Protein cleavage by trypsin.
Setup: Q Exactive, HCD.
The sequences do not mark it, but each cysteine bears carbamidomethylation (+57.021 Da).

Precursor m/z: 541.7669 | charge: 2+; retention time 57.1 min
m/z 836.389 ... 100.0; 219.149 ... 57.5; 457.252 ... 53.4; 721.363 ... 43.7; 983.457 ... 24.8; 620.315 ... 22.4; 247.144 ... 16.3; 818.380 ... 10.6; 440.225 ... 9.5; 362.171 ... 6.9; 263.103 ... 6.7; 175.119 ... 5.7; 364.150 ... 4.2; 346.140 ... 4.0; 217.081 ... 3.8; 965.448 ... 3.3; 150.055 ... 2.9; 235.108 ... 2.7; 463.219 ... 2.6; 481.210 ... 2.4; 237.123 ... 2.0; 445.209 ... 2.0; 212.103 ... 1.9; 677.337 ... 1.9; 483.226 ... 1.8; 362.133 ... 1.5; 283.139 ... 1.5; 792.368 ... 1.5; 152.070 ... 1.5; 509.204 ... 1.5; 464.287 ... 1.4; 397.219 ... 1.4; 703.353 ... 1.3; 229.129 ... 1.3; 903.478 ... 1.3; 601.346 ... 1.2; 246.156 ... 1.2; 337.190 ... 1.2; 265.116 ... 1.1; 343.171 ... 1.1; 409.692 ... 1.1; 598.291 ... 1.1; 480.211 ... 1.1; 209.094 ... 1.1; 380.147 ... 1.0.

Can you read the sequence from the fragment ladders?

For precursor m/z 541.7669 and charge 2+: neutral mass 1081.519 Da.

Reading the y ions from the C-terminus, with water plus a proton (19.018) as the start:
y1 175.119: +156.101 = R
y2 246.156: +71.037 = A
y4 457.252: +211.096 = a gap that could be N + P
y5 620.315: +163.063 = Y
y6 721.363: +101.048 = T
y7 836.389: +115.026 = D
y8 983.457: +147.068 = F
Remainder from the last y ion to MH+: 99.07 = V

b series, read from the N-terminus, starting from a proton (1.007):
b2 247.144: +246.137 = a gap that could be F + V
b3 362.171: +115.027 = D
b4 463.219: +101.048 = T

The steps fix VFDTY<211.096>AR, where a mass stands for residues that they leave open.

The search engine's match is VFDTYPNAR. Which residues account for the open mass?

211.096 Da is PN, whose residues add up to 211.096.
Calculated mass 1081.519 Da; observed 1081.519 Da.

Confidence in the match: 0.99
Assignments:
  175.119 y1+
  246.156 y2+
  457.252 y4+
  229.129 y4++
  620.315 y5+
  721.363 y6+
  836.389 y7+
  983.457 y8+
  247.144 b2+
  362.171 b3+
  463.219 b4+
  343.171 y3-NH3+
  440.225 y4-NH3+
  703.353 y6-H2O+
  818.380 y7-H2O+
  409.692 y7-H2O++
  965.448 y8-H2O+
  483.226 y8-H2O++
  445.209 b4-H2O+
  219.149 a2+
  212.103 internal-PN
  217.081 internal-DT
  235.108 internal-FD-CO
  237.123 internal-TY-CO
  263.103 internal-FD
  265.116 internal-TY
  283.139 internal-PNA
  346.140 internal-FDT-H2O
  362.133 internal-DTY-H2O
  364.150 internal-FDT
  380.147 internal-DTY